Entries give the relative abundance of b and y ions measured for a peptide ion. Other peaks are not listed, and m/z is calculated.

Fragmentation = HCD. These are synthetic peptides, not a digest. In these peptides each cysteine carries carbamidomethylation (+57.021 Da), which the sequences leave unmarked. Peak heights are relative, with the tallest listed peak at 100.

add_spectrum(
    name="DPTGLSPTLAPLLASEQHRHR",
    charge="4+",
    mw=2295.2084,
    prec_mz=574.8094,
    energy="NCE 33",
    mzs=np.array([175.119,213.087,312.178,314.135,367.202,371.156,431.723,448.581,468.279,472.260,475.239,484.240,510.758,567.300,571.272,575.988,605.338,623.842,668.325,672.368,707.887,764.429,769.373,814.953,862.439,863.479,882.457,906.995,953.494,1163.631]),
    intensities=np.array([8,2,3,2,1,1,1,17,1,1,4,6,15,39,11,1,1,22,1,100,16,7,11,3,1,3,7,1,4,1]),
    ann=["y1","b2","y2","b3","y5(2+)","b4","y6(2+)","y11(3+)","y3","y12(3+)","y7(2+)","b5","y8(2+)","y9(2+)","b6","y15(3+)","y4","y10(2+)","b7","y11(2+)","y12(2+)","y13(2+)","b8","y14(2+)","y6","y15(2+)","b9","y16(2+)","b10","b12"]
)

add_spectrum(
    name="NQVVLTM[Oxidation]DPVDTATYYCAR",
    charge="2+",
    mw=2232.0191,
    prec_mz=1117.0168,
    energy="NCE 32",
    mzs=np.array([243.109,342.177,406.187,441.246,569.250,1005.446,1120.473,1316.594,1431.621,1679.704,1792.788]),
    intensities=np.array([83,84,8,27,19,43,10,100,30,20,10]),
    ann=["b2","b3","y3","b4","y4","y8","y9","y11","y12","y14","y15"]
)

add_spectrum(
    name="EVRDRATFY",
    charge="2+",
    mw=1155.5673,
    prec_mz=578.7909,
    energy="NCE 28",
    mzs=np.array([182.081,229.118,328.677,329.150,364.196,385.219,414.720,464.735,500.246,514.270,657.336,772.362]),
    intensities=np.array([23,2,4,14,3,3,5,2,14,100,15,6]),
    ann=["y1","b2","b5(2+)","y2","b6(2+)","b3","b7(2+)","y7(2+)","b4","y8(2+)","y5","y6"]
)

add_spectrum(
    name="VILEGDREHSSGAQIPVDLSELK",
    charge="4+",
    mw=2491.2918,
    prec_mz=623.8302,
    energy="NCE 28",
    mzs=np.array([147.113,213.160,260.197,326.244,389.239,450.755,476.271,493.911,507.298,568.788,589.356,612.304,640.815,676.334,704.383,722.388,740.363,796.905,798.415,803.451,900.504,952.479,1049.537]),
    intensities=np.array([3,5,4,1,1,52,4,3,1,1,4,3,3,25,20,1,100,28,6,9,49,1,1]),
    ann=["y1","b2","y2","b3","y3","y8(2+)","y4","b14(3+)","y9(2+)","b10(2+)","y5","b11(2+)","b12(2+)","b13(2+)","y6","y14(2+)","b14(2+)","b15(2+)","y22(3+)","y7","y8","b18(2+)","b9"]
)

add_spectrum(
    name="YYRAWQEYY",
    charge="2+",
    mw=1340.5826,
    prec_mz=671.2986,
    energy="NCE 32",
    mzs=np.array([182.081,327.134,345.145,370.679,434.709,474.187,483.235,499.230,554.272,580.762,602.246,740.352,868.410,997.453,1015.463,1160.516,1178.526]),
    intensities=np.array([42,3,28,3,7,1,14,7,8,1,1,21,36,100,6,13,3]),
    ann=["y1","b2","y2","b5(2+)","b6(2+)","y3","b3","b7(2+)","b4","b8(2+)","y4","b5","b6","b7","y7","b8","y8"]
)

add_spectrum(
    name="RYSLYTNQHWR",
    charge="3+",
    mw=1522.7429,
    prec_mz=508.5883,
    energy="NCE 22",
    mzs=np.array([175.119,249.632,313.662,342.179,361.198,370.683,392.703,407.204,421.207,449.725,498.257,502.738,513.754,520.288,582.283,626.316,675.323,683.351,684.328,740.359,784.399,841.406,898.442,1026.500]),
    intensities=np.array([31,19,11,9,74,30,19,11,41,10,100,26,14,71,58,42,36,77,42,43,29,28,27,21]),
    ann=["y1","y3(2+)","y4(2+)","b5(2+)","y2","y5(2+)","b6(2+)","b3","y6(2+)","b7(2+)","y3","y7(2+)","b8(2+)","b4","b9(2+)","y4","b10(2+)","b5","y10(2+)","y5","b6","y6","b7","b8"]
)

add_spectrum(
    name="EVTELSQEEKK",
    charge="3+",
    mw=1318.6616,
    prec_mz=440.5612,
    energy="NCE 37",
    mzs=np.array([147.113,229.118,275.208,330.166,331.179,374.695,404.250,431.237,459.209,495.759,533.293,546.283,661.352,748.384,861.468,990.510]),
    intensities=np.array([25,8,41,1,2,24,18,17,1,4,30,6,16,100,49,5]),
    ann=["y1","b2","y2","b3","y5(2+)","y6(2+)","y3","y7(2+)","b4","y8(2+)","y4","y9(2+)","y5","y6","y7","y8"]
)

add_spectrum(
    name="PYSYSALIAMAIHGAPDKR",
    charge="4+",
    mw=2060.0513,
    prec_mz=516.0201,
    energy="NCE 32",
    mzs=np.array([175.119,261.123,303.214,348.155,390.709,447.251,482.770,511.219,515.294,548.290,583.809,586.331,598.251,640.351,643.352,669.288,696.893,780.411,782.372,893.495,964.532]),
    intensities=np.array([10,6,70,9,27,9,17,4,9,32,100,4,7,44,35,30,8,34,21,6,5]),
    ann=["y1","b2","y2","b3","y7(2+)","y8(2+)","y9(2+)","b4","y4","y10(2+)","y11(2+)","y5","b5","y12(2+)","y6","b6","y13(2+)","y7","b7","y8","y9"]
)